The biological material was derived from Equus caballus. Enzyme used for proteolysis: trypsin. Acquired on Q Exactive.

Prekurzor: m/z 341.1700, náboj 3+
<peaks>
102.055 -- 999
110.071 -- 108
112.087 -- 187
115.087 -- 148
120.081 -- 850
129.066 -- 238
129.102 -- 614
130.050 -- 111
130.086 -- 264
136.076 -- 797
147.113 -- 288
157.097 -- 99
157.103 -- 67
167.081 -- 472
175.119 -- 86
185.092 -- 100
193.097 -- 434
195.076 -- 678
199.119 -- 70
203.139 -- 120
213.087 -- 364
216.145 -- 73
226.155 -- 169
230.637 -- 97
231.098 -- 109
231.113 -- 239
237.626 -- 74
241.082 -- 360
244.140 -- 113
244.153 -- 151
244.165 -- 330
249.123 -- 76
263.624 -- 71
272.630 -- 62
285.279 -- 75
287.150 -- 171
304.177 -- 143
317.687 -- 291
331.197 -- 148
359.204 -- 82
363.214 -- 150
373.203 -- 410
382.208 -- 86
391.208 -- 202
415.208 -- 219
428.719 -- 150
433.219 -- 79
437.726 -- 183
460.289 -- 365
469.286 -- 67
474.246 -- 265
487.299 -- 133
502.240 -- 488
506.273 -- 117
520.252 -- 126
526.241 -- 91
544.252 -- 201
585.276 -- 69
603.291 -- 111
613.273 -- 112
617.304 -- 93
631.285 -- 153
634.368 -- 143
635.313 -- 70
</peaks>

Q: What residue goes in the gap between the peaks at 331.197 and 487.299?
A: Subtraction gives 156.102, which matches the residue mass of arginine (R) (156.101).

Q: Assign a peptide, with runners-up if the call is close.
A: EEEFRSPK
Certainty: high

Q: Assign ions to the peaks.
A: 102.055 (a(1)); 112.087 (Imm-R-NH3); 120.081 (Imm-F); 129.102 (y(1)-H2O); 130.086 (y(1)-NH3); 147.113 (y(1)); 157.097 (y(3)-H2O²⁺); 226.155 (y(2)-H2O); 231.098 (a(2)); 241.082 (b(2)-H2O); 244.153 (y(4)²⁺); 244.165 (y(2)); 317.687 (y(5)²⁺); 331.197 (y(3)); 373.203 (y(6)-H2O²⁺); 382.208 (y(6)²⁺); 391.208 (internal FRS); 415.208 (internal EFR-H2O); 433.219 (internal EFR); 437.726 (y(7)-H2O²⁺); 469.286 (y(4)-H2O); 487.299 (y(4)); 520.252 (internal EFRS); 634.368 (y(5))

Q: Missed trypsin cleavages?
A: The count is 1, after R5.

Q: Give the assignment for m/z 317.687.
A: At m/z 317.687 the ion is y(5)²⁺, which denotes the last 5 residues (FRSPK), charge 2+.

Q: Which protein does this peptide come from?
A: Inter-alpha-trypsin inhibitor heavy chain 4 (ITIH4, A0A3Q2H3F6), residues 606 to 613.